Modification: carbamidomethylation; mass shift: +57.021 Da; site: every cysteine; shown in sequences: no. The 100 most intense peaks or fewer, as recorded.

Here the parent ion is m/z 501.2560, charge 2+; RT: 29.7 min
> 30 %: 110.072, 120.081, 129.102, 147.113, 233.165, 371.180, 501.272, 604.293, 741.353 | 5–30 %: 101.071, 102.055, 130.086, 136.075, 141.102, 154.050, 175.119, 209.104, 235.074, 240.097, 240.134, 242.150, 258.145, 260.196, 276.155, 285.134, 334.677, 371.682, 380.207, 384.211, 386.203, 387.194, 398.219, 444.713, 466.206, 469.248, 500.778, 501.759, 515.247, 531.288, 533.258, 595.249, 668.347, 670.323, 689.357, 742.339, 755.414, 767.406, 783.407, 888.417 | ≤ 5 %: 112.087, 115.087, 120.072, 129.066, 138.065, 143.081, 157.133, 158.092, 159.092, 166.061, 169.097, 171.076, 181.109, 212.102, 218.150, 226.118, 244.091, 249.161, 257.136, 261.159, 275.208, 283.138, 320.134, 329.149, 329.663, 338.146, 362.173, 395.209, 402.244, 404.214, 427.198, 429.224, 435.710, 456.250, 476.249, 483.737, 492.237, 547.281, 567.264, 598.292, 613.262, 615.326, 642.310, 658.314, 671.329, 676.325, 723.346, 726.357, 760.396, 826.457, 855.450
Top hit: LFHAEQEK
Reliability: confident
Molecular formula: C45H68N12O14
Monoisotopic mass: 1000.4978 Da
Explained intensity: 57%
Backbone bonds with an ion: 7 of 7
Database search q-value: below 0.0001
Measured neutral mass: 1000.497 Da
Residues the ladder does not order: none
Peak identities: 147.113 y1, 276.155 y2, 404.214 y3, 533.258 y4, 604.293 y5, 741.353 y6, 371.180 y6++, 888.417 y7, 444.713 y7++, 261.159 b2, 398.219 b3, 598.292 b5, 726.357 b6, 129.102 y1-H2O, 130.086 y1-NH3, 258.145 y2-H2O, 386.203 y3-H2O, 515.247 y4-H2O, 723.346 y6-H2O, 362.173 y6-H2O++, 435.710 y7-H2O++, 380.207 b3-H2O, 233.165 a2, 181.109 HA-CO internal, 209.104 HA internal, 285.134 FH internal, 320.134 HAE-H2O internal, 338.146 HAE internal, 466.206 HAEQ internal, 101.071 Q immonium, 102.055 E immonium, 110.072 H immonium, 120.081 F immonium, 371.682 y6++ isotope

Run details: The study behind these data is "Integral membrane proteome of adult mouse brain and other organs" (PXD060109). Organism(s): Mus musculus. Sample conditions: genotype: wild type; material: kidney; extract: integral membrane fraction (carbonate-extracted); time: adult. The peptides come from proteins digested with trypsin.